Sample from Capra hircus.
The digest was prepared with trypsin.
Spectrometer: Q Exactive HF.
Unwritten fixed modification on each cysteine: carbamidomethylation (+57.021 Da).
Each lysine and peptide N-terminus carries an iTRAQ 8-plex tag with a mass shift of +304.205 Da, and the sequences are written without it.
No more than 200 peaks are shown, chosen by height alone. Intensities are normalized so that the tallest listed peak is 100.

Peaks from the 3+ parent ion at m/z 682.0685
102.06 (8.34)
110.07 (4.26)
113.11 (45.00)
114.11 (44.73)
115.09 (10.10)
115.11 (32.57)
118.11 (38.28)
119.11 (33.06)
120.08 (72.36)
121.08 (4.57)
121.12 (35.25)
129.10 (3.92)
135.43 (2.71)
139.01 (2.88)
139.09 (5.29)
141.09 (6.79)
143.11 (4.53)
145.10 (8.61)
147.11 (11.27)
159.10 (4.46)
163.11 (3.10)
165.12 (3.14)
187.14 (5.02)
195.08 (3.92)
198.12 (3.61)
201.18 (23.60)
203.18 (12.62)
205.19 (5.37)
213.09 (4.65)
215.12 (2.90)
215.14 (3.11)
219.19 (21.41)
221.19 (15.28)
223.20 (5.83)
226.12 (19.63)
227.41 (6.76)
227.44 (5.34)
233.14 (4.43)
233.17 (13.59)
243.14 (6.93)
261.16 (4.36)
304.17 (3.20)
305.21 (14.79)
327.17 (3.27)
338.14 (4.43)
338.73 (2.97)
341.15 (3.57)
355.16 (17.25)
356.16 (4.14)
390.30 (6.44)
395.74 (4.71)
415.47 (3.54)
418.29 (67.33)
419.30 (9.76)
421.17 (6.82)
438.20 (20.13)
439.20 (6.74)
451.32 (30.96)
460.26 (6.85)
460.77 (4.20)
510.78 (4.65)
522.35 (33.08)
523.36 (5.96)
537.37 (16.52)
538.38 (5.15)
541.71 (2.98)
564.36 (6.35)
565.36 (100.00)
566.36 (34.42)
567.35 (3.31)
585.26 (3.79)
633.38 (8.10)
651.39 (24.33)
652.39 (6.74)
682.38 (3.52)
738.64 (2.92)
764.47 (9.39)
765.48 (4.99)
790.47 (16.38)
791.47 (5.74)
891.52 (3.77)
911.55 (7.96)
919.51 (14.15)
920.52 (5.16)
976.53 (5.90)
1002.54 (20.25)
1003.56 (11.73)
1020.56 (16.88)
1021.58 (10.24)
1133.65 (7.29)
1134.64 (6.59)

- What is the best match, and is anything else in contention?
  LFPQETLFLEAK (confident, 99%)

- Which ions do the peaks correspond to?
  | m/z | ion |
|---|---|
| 102.06 | imm E |
| 113.11 | reporter ion |
| 114.11 | reporter ion |
| 115.11 | reporter ion |
| 118.11 | reporter ion |
| 119.11 | reporter ion |
| 121.12 | reporter ion |
| 198.12 | internal PQ-CO |
| 226.12 | internal PQ |
| 305.21 | cleaved tag |
| 355.16 | internal PQE |
| 356.16 | internal PQE 13C |
| 390.30 | a1+ |
| 418.29 | b1+ |
| 419.30 | b1+ 13C |
| 451.32 | y1+ |
| 522.35 | y2+ |
| 523.36 | y2+ 13C |
| 537.37 | a2+ |
| 565.36 | b2+ |
| 566.36 | b2+ 13C |
| 633.38 | y3-H2O+ |
| 651.39 | y3+ |
| 764.47 | y4+ |
| 765.48 | y4+ 13C |
| 790.47 | b4+ |
| 791.47 | b4+ 13C |
| 891.52 | a5+ |
| 911.55 | y5+ |
| 919.51 | b5+ |
| 920.52 | b5+ 13C |
| 1002.54 | b6-H2O+ |
| 1003.56 | b6-H2O+ 13C |
| 1020.56 | b6+ |
| 1133.65 | b7+ |
| 1134.64 | b7+ 13C |